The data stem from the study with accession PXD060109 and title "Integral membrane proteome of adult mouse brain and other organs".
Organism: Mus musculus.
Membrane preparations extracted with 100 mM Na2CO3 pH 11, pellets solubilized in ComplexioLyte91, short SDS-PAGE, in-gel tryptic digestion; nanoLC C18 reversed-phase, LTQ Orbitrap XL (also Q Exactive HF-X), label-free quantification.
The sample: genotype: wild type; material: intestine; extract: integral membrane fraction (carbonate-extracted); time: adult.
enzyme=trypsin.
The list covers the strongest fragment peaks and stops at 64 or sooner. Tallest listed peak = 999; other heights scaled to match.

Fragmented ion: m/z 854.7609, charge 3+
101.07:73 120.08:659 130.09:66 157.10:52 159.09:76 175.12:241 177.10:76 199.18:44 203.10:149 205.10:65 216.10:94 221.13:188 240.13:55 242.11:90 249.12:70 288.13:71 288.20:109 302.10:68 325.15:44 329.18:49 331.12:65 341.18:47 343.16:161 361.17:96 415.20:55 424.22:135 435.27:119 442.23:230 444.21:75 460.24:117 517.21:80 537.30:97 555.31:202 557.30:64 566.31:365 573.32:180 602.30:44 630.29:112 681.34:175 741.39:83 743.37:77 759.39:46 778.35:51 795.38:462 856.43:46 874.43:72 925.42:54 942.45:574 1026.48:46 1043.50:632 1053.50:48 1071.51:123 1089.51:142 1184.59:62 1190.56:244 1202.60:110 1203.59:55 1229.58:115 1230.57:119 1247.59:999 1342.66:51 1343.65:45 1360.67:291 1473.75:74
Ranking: {"TTGTVIWDSQLLGFTFNDMFIR": "99%"}
Chemical formula: C118H176N28O34S; Monoisotopic mass: 2561.2624 Da; Error: -0.6 ppm; Intensity explained: 88%; Bond coverage: 17 of 21; Neutral mass: 2561.261 Da; Residues whose order the peaks leave open: G3-T4, W7-D8, S9-Q10
Matched peaks:
- Q immonium, 101.07
- F immonium, 120.08
- W immonium, 159.09
- y1, 175.12
- int(GF-28), 177.10
- b2, 203.10
- int(GF), 205.10
- int(SQ), 216.10
- int(FT-28), 221.13
- b3-18, 242.11
- int(FT), 249.12
- y2, 288.20
- int(SQL), 329.18
- int(DSQ), 331.12
- b4-18, 343.16
- b4, 361.17
- int(IWD), 415.20
- y3, 435.27
- b5-18, 442.23
- int(DSQL), 444.21
- b5, 460.24
- int(WDSQ), 517.21
- b6-18, 555.31
- y4, 566.31
- b6, 573.32
- y5, 681.34
- b7-18, 741.39
- y6-17, 778.35
- y6, 795.38
- b8, 874.43
- y7-17, 925.42
- y7, 942.45
- y8-17, 1026.48
- y8, 1043.50
- b10-18, 1071.51
- b10, 1089.51
- b11-18, 1184.59
- y9, 1190.56
- b11, 1202.60
- y10-18, 1229.58
- y10-17, 1230.57
- y10, 1247.59
- y11-18, 1342.66
- y11-17, 1343.65
- y11, 1360.67
- y12, 1473.75